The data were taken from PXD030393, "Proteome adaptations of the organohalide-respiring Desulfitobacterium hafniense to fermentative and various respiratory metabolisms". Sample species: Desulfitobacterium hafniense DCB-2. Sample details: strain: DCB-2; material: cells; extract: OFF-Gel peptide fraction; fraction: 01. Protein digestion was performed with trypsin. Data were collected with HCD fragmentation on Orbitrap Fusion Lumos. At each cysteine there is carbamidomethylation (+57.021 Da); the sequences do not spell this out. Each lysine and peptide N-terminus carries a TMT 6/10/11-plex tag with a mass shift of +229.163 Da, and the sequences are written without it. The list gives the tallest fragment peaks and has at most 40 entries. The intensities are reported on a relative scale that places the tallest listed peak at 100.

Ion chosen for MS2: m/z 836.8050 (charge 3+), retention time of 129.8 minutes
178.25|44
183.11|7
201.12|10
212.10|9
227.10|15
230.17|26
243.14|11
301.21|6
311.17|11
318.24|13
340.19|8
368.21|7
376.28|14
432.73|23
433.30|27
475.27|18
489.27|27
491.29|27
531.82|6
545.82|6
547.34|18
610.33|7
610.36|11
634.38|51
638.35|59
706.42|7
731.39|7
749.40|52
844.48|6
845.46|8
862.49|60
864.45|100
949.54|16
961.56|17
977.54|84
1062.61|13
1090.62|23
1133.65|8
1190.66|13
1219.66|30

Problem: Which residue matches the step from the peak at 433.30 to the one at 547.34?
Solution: Gap of 114.04 observed, consistent with residue mass 114.04 for asparagine (N).

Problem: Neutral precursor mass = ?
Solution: It comes to 2507.393 Da, via (m/z − 1.00728) × 3.

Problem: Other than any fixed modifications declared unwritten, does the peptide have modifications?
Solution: Yes (oxidation to kynurenine on W2).

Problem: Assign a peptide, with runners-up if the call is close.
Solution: AW(kyn)FPEIIEVGATVLDSNGK
Assignment confidence: probable, 90%

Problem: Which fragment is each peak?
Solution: int. TV-H2O 183.11, int. TV 201.12, int. PE 227.10, intact tag 230.17, int. EI 243.14, b1 301.21, int. PEI 340.19, y1 376.28, y2 433.30, b2 491.29, y3 547.34, a3 610.36, y4 634.38, b3 638.35, y5-H2O 731.39, y5 749.40, y6-H2O 844.48, y6-NH3 845.46, y6 862.49, b5 864.45, a6 949.54, y7 961.56, b6 977.54, y8 1062.61, b7 1090.62, y9 1133.65, y10 1190.66, b8 1219.66

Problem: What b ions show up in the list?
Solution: b1, b2, b3, b5, b6, b7 and b8.

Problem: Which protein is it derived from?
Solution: Exonuclease RNase T and DNA polymerase III (Dhaf_2950, B8FYQ0), residues 21 to 39.